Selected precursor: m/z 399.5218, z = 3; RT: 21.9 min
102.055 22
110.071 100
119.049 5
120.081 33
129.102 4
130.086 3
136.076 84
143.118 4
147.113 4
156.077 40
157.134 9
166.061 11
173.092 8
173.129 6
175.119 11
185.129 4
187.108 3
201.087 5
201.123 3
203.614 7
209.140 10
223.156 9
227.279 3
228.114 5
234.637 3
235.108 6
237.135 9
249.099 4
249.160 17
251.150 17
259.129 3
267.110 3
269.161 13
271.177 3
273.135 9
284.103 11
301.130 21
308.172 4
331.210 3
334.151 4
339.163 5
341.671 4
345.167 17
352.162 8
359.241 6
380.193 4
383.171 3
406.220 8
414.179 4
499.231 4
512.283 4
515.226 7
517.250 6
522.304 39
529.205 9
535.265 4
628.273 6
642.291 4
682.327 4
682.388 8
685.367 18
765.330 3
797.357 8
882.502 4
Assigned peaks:
156.077 y1 +H
269.161 y2 +L
406.220 y3 +H
203.614 y3^2
535.265 y4 +E
682.327 y5 +F
341.671 y5^2
797.357 y6 +D
517.250 y8^2 +HV
345.167 y8^3
301.130 b2 +YH
515.226 b4 +VD
251.150 y2-H2O
259.129 y4-H2O^2
273.135 a2
209.140 int(HV-CO)
237.135 int(HV)
249.099 int(EH-H2O)
267.110 int(EH)
352.162 int(HVD)
380.193 int(EHL)
414.179 int(FEH)
499.231 int(HVDF)
529.205 int(DFEH)
102.055 imm(E)
110.071 imm(H)
120.081 imm(F)
136.076 imm(Y)
Candidate: YHVDFEHLH, firm, 99%
Mods: none
Monoisotopic mass: 1195.5411 Da
Mass error: +2.1 ppm
Share of listed intensity explained: 65%
Cleavages seen: 8 of 8
Observed mass: 1195.544 Da
Residues whose order the peaks leave open: none

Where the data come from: The peptides result from digestion with trypsin. Dissociation method: HCD.